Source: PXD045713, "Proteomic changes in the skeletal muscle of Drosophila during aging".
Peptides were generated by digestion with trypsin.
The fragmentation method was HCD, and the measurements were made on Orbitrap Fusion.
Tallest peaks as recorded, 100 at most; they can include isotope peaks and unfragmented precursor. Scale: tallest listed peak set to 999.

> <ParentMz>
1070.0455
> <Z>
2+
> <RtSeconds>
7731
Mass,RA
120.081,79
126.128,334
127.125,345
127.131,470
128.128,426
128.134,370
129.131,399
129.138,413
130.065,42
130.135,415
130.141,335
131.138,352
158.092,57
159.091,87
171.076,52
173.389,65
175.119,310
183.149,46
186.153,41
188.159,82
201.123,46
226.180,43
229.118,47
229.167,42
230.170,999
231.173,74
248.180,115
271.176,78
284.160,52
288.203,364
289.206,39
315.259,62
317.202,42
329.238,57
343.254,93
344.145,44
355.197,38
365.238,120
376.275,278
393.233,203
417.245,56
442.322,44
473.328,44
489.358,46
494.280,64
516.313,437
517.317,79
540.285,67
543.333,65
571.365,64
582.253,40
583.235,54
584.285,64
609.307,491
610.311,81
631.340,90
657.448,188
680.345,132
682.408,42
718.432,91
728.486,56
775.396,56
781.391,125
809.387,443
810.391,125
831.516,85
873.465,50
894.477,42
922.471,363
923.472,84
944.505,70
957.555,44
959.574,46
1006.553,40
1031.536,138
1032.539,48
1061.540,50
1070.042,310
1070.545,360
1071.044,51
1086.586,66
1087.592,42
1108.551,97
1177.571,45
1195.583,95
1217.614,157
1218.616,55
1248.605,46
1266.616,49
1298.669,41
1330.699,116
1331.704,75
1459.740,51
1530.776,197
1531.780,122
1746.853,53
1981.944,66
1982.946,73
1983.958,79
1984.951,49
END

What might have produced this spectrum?
(tmt)-YTDAELWSALEDVELR
Estimated probability: 99%

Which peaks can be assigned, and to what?
| m/z | ion |
|---|---|
| 126.128 | reporter |
| 127.125 | reporter |
| 127.131 | reporter |
| 128.128 | reporter |
| 128.134 | reporter |
| 129.131 | reporter |
| 129.138 | reporter |
| 130.135 | reporter |
| 130.141 | reporter |
| 131.138 | reporter |
| 158.092 | y1-NH3 |
| 159.091 | imm. W |
| 175.119 | y1 |
| 201.123 | internal-VE-CO |
| 229.118 | internal-VE |
| 230.170 | tag ion |
| 231.173 | tag ion M+1 |
| 271.176 | y2-NH3 |
| 288.203 | y2 |
| 289.206 | y2 M+1 |
| 344.145 | internal-EDV |
| 365.238 | a1 |
| 393.233 | b1 |
| 417.245 | y3 |
| 494.280 | b2 |
| 516.313 | y4 |
| 517.317 | y4 M+1 |
| 609.307 | b3 |
| 610.311 | b3 M+1 |
| 631.340 | y5 |
| 680.345 | b4 |
| 781.391 | a5 |
| 809.387 | b5 |
| 810.391 | b5 M+1 |
| 873.465 | y7 |
| 894.477 | a6 |
| 922.471 | b6 |
| 923.472 | b6 M+1 |
| 944.505 | y8 |
| 1031.536 | y9 |
| 1032.539 | y9 M+1 |
| 1070.042 | prec²⁺ |
| 1070.545 | prec²⁺ M+1 |
| 1071.044 | prec²⁺ M+2 |
| 1108.551 | b7 |
| 1177.571 | b8-H2O |
| 1195.583 | b8 |
| 1217.614 | y10 |
| 1218.616 | y10 M+1 |
| 1248.605 | b9-H2O |
| 1266.616 | b9 |
| 1330.699 | y11 |
| 1331.704 | y11 M+1 |
| 1459.740 | y12 |
| 1530.776 | y13 |
| 1531.780 | y13 M+1 |
| 1746.853 | y15 |

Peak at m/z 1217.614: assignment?
The ion observed at m/z 1217.614 is y10. It represents the last 10 residues (WSALEDVELR), charge 1+.

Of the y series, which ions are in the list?
y1, y2, y3, y4, y5, y7, y8, y9, y10, y11, y12, y13 and y15.

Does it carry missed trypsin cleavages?
Count: 0.

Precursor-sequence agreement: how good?
Theoretical m/z = 1070.0440, thus error = +1.4 ppm.